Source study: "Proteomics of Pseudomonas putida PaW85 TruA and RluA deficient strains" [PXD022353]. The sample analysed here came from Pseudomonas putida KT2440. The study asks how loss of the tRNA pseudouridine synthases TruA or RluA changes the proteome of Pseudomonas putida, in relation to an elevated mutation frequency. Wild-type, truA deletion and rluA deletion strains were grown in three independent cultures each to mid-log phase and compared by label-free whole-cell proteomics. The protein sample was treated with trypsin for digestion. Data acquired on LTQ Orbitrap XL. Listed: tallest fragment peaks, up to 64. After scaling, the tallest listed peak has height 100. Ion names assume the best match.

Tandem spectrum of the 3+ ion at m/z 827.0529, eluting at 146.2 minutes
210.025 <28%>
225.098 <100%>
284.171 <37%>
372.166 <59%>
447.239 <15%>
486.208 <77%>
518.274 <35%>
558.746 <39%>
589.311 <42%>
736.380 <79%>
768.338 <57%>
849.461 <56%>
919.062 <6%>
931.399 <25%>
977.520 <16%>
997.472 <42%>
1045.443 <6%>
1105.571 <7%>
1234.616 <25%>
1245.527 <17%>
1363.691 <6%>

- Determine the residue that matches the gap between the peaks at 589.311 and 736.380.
  A residue mass of 147.068, that of phenylalanine (F), matches the observed gap of 147.069.

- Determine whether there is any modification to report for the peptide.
  The answer is no.

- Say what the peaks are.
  {"284.171": "y2 +HK", "447.239": "y3 +Y", "518.274": "y4 +A", "589.311": "y5 +A", "736.380": "y6 +F", "849.461": "y7 +L", "977.520": "y8 +Q", "1105.571": "y9 +Q", "1234.616": "y10 +E", "997.472": "y17^2", "225.098": "b2 +SH", "372.166": "b3 +F", "486.208": "b4 +N", "768.338": "b7 +PGQ", "931.399": "b8 +Y", "1045.443": "b9 +N", "558.746": "b10^2 +A", "1245.527": "b11 +E"}

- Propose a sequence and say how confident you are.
  * SHFNPGQYNAEEQQLFAAYHK | 0.99

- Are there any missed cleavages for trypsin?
  No missed sites.

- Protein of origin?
  OLD protein-like TOPRIM domain-containing protein (PP_3680, Q88GP0), residues 600 to 620.